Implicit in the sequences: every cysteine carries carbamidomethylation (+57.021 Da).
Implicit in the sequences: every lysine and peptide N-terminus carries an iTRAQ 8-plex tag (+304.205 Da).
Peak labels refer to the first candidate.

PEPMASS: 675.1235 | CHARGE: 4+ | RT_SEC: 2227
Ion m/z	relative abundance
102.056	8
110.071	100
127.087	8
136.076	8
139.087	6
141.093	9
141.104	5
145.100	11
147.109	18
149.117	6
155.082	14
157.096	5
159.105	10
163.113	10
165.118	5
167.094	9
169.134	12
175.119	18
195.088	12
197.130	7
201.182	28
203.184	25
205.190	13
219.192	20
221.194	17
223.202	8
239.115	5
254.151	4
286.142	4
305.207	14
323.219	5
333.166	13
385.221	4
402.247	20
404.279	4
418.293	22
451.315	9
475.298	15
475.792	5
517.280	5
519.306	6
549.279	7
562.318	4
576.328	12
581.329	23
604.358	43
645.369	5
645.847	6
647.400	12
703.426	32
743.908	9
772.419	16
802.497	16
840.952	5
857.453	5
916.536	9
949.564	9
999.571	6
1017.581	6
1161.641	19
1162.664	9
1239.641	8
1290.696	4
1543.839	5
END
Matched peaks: [(175.119, "y1 +R"), (402.247, "y3 +NI"), (517.280, "y4 +D"), (949.564, "y5 +K"), (475.298, "y5^2+"), (1161.641, "y7 +PD"), (581.329, "y7^2+"), (1290.696, "y8 +E"), (645.847, "y8^2+"), (743.908, "y10^2+ +PV"), (1543.839, "y11 +G"), (772.419, "y11^2+"), (840.952, "y12^2+ +H"), (418.293, "b1 +L"), (604.358, "b3 +GE"), (703.426, "b4 +V"), (802.497, "b5 +V"), (916.536, "b6 +N"), (1017.581, "b7 +T"), (385.221, "y3-NH3"), (999.571, "b7-H2O"), (127.087, "int(GP-CO)"), (155.082, "int(GP)"), (167.094, "int(HG-CO)"), (169.134, "int(PV-CO)"), (195.088, "int(HG)"), (197.130, "int(PV)"), (239.115, "int(TH)"), (254.151, "int(GPV)"), (102.056, "E immonium"), (110.071, "H immonium")]
Putative IDs:
1. LGEVVNTHGPVEPDKDNIR (confidence 0.99)
Mods: only the fixed ones
Precursor mass error: -2.2 ppm
Cleavages seen: 14 of 18
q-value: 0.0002
Residues whose order the peaks leave open: G2-E3, P10-V11, P13-D14, N17-I18

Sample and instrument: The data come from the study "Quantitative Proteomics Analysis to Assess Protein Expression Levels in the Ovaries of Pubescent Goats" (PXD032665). In terms of species, the sample is from Capra hircus. Conditions of this sample: strain: Anhui white goat; material: ovary; itraq mix: prepubertal and pubertal ovaries. The protease used was trypsin. Acquisition instrument: Q Exactive HF.